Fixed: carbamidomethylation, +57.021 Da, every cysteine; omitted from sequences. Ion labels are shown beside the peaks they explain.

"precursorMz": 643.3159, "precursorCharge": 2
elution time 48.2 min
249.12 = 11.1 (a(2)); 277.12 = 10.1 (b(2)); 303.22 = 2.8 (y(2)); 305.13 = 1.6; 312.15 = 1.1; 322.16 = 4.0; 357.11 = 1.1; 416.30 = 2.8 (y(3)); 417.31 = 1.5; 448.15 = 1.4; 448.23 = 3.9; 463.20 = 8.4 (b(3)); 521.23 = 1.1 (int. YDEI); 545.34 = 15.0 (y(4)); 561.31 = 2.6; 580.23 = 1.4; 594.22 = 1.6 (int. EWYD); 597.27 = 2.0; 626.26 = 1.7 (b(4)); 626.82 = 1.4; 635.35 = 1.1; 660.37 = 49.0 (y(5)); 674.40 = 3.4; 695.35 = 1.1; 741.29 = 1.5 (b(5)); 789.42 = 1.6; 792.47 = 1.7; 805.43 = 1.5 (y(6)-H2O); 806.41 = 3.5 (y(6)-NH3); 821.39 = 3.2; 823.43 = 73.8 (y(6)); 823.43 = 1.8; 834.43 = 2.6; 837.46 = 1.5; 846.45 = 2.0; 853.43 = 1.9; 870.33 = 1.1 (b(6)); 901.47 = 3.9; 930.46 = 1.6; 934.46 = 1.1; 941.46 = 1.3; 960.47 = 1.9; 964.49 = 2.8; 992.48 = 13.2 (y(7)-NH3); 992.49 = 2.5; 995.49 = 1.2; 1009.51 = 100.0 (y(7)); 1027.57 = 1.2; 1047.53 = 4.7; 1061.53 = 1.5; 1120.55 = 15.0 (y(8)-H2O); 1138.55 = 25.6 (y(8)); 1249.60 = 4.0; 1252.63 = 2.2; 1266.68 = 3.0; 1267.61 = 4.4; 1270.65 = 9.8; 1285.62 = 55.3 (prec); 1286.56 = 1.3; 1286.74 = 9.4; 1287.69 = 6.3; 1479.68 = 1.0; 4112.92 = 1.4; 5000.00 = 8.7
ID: FEWYDEIKR
Match probability: 99%
Formula: C61H84N14O17; Theoretical neutral mass: 1284.6139 Da; Backbone bonds with an ion: 7 of 8

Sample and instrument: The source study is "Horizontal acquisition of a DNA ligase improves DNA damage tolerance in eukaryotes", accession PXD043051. The sample was taken from Adineta vaga. enzyme=trypsin. Note that the instrument was timsTOF Pro.